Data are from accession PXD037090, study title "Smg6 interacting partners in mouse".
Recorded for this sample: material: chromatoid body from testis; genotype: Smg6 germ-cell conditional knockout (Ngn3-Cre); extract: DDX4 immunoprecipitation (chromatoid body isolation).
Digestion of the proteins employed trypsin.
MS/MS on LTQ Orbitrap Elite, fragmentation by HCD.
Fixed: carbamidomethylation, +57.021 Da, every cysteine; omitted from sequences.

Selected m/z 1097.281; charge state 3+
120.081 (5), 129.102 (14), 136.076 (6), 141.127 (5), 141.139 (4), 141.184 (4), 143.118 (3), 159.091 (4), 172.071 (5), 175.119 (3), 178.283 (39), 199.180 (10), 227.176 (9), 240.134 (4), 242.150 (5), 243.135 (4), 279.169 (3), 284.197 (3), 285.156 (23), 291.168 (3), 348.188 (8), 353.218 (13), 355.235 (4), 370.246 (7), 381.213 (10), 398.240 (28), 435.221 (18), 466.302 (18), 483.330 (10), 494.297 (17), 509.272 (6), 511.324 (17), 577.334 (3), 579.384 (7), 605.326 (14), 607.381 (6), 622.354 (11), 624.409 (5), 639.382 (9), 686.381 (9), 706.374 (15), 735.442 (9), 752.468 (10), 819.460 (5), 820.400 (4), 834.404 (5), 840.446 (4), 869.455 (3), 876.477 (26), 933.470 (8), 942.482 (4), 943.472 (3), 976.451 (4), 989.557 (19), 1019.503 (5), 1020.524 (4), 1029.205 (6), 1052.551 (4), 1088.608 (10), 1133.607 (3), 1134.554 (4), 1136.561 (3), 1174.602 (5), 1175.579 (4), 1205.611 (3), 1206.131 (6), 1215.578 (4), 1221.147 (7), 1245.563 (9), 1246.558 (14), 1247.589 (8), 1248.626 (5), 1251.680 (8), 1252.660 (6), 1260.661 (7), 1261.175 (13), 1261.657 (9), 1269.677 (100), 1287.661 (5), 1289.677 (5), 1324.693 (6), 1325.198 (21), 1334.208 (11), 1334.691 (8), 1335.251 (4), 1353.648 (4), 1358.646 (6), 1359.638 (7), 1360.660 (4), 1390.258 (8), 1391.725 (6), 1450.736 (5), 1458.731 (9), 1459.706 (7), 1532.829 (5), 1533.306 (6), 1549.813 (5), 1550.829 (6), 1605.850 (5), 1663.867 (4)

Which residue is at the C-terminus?
Lysine, i.e. K.

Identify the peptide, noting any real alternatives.
ILGNLLQPPNERPELPSGLYVLGLTGISGSGK 99%

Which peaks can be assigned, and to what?
1269.677	y25++
398.240	b4+
876.477	y10+
285.156	internal LGN
1325.198	y26-NH3++
989.557	y11+
435.221	y5+
511.324	b5+
494.297	b5-NH3+
706.374	y8+
129.102	y1-H2O+
605.326	y7+
1261.175	y25-NH3++
381.213	b4-NH3+
199.180	a2+
752.468	b7+
483.330	a5+
735.442	b7-NH3+
227.176	b2+
348.188	y4+
1390.258	y27++
1221.147	y24++
370.246	a4+
136.076	imm Y
607.381	b6-NH3+
172.071	internal GN
819.460	y9+
242.150	internal LQ
624.409	b6+
355.235	internal LLQ
243.135	internal EL
284.197	b3+
291.168	y3+

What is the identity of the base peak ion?
mz=1269.677; ion=y25++; description=the last 25 residues (PPNERPELPSGLYVLGLTGISGSGK), charge 2+

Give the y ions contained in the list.
y3, y4, y5, y7, y8, y9, y10, y11, y24, y25 and y27.

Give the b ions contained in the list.
b2, b3, b4, b5, b6 and b7.

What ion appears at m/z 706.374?
You are looking at y8+ at m/z 706.374, which corresponds to the last 8 residues (TGISGSGK), charge 1+.